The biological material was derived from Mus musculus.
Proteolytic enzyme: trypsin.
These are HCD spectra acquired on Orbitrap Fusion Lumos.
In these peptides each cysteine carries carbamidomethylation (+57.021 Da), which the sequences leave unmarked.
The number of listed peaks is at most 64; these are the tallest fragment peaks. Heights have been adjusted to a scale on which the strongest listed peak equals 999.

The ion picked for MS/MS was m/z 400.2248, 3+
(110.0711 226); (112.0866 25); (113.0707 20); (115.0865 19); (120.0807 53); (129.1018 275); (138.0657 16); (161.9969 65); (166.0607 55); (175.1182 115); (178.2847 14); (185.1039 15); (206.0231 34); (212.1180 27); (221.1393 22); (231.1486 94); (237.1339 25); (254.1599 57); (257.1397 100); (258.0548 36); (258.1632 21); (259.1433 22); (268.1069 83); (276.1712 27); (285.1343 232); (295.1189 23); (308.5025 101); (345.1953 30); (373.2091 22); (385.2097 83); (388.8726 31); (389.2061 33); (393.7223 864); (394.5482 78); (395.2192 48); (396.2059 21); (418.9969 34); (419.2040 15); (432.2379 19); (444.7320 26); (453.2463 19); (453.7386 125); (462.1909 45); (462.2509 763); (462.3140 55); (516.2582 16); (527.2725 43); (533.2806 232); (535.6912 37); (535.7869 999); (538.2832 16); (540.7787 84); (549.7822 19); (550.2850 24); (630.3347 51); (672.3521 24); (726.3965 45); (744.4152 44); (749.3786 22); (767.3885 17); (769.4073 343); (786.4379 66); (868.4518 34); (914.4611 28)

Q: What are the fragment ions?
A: 175.12 -> y1 +R, 533.28 -> y4 +PNF, 345.20 -> y5++ +R, 786.44 -> y6 +P, 393.72 -> y6++, 462.25 -> y7++ +H, 308.50 -> y7+++, 535.79 -> y8++ +F, 276.17 -> b2 +KF, 419.20 -> y3-NH3, 516.26 -> y4-NH3, 672.35 -> y5-NH3, 769.41 -> y6-NH3, 385.21 -> y6-NH3++, 453.74 -> y7-NH3++, 527.27 -> y8-NH3++, 258.16 -> b2-H2O, 259.14 -> b2-NH3, 395.22 -> b3-H2O, 396.21 -> b3-NH3, 394.55 -> parent-NH3+++, 254.16 -> int. PR, 257.14 -> int. FH-CO, 285.13 -> int. FH, 110.07 -> imm(H), 112.09 -> imm(R-NH3), 120.08 -> imm(F)

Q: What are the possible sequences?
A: KFHPRPNFR (99%)